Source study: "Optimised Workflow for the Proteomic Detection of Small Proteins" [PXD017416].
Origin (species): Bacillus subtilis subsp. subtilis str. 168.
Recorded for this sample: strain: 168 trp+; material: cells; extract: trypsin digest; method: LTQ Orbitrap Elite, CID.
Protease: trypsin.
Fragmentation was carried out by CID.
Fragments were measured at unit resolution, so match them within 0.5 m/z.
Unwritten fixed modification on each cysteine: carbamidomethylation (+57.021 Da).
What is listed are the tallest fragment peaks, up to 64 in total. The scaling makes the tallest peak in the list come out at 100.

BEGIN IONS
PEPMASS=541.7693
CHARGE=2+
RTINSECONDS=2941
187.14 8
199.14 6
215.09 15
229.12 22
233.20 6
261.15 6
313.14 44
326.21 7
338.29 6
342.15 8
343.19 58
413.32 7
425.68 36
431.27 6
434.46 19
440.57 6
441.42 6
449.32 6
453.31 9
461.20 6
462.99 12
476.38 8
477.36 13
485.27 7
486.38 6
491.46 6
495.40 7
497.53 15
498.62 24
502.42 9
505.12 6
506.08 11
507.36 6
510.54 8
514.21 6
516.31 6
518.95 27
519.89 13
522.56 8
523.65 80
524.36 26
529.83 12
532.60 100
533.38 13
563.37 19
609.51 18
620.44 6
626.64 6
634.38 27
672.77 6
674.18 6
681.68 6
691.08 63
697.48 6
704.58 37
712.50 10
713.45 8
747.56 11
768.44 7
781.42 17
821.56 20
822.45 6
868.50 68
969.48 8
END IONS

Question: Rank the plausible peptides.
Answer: {"ITSFAEQMR": "99%"}

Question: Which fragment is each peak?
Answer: {"y4": 563.37, "y5": 634.38, "y6": 781.42, "y7": 868.50, "y8": 969.48, "y8++": 485.27, "b2": 215.09, "b4": 449.32, "b4-H2O": 431.27, "b5-H2O": 502.42, "a2": 187.14, "precursor-H2O++": 532.60}

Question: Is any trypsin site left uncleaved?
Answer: No.

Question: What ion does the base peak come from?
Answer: The ion precursor-H2O++ accounts for m/z 532.60: the whole peptide after loss of water.

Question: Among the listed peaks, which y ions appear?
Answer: y4, y5, y6, y7 and y8.

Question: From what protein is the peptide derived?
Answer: HTH-type transcriptional repressor GamR (gamR, O31459), residues 80 to 88.